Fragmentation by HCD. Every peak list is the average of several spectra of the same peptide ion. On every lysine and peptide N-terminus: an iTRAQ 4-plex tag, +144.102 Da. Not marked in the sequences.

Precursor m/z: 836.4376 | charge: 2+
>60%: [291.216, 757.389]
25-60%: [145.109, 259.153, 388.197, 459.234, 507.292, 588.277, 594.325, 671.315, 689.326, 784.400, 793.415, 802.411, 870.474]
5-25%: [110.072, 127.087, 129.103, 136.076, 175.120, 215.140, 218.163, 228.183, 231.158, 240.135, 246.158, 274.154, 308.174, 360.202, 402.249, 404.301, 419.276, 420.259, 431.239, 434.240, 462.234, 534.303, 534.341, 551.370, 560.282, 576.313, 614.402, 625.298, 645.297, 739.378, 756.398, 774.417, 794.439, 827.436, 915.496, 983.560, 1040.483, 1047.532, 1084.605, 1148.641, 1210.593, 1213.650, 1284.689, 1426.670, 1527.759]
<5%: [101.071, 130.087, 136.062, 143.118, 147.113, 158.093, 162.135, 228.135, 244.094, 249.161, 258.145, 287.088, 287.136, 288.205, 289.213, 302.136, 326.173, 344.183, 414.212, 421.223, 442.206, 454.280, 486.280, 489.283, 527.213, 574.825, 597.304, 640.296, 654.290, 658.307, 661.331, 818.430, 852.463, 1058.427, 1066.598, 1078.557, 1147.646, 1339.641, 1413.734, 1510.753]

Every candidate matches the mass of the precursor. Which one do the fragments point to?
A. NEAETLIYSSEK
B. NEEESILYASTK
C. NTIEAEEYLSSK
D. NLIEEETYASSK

NEAETLIYSSEK, option A.

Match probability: 0.99
Peak annotations: 136.08: imm(Y) | 145.11: tag ion | 215.14: internal TL | 231.16: a1 | 259.15: b1 | 291.22: y1 | 302.14: internal AET | 326.17: internal ETL-H2O | 344.18: internal ETL | 360.20: a2 | 388.20: b2 | 402.25: y2-H2O | 420.26: y2 | 431.24: a3 | 442.21: b3-NH3 | 459.23: b3 | 489.28: y3-H2O | 507.29: y3 | 560.28: a4 | 576.31: y4-H2O | 588.28: b4 | 594.33: y4 | 661.33: a5 | 671.32: b5-H2O | 689.33: b5 | 739.38: y5-H2O | 757.39: y5 | 774.42: a6 | 784.40: b6-H2O | 802.41: b6 | 827.44: parent-H2O++ | 852.46: y6-H2O | 870.47: y6 | 915.50: b7 | 983.56: y7 | 1066.60: y8-H2O | 1078.56: b8 | 1084.61: y8 | 1213.65: y9 | 1284.69: y10 | 1413.73: y11